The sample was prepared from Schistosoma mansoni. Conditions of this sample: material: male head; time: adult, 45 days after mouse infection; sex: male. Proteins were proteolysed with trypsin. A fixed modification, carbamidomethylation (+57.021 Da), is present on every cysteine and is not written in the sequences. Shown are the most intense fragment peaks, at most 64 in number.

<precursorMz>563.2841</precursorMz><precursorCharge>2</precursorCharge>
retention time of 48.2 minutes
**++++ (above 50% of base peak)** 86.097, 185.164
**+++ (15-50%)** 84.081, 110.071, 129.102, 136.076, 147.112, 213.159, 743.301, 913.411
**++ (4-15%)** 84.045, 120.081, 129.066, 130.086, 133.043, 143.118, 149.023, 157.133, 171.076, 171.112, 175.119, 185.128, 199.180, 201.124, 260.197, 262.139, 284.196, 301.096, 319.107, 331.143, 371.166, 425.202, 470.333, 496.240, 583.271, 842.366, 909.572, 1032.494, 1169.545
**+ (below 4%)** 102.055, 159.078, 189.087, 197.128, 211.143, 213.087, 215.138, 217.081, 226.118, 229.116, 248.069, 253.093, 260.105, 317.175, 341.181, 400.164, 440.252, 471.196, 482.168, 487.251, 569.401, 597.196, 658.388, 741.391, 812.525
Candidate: VLAVCSAYDK
Probability: 99%
PTMs: only the fixed ones
Error: +0.0 ppm
Share of listed intensity explained: 70%
Cleavages seen: 8 of 9
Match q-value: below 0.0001
Protein match: Acyl carrier protein (G4VSN6)
Residues: 64-73
Protein's organism: Schistosoma mansoni
Observed mass: 1124.554 Da
Order not shown by the fragments: V1-L2
Peak annotations:
84.08 imm(K-NH3)
86.10 imm(L/I)
129.10 y1-H2O
130.09 y1-NH3
133.04 imm(C(cam))
136.08 imm(Y)
143.12 int. AV-CO
147.11 y1
157.13 int. LA-CO
159.08 int. SA
171.11 int. AV
185.13 int. LA
185.16 a2
213.16 b2
248.07 int. CS
260.11 int. VC
262.14 y2
284.20 b3
301.10 int. CSA-H2O
319.11 int. CSA
331.14 int. AVC
425.20 y3
482.17 int. CSAY
496.24 y4
583.27 y5
743.30 y6
842.37 y7
913.41 y8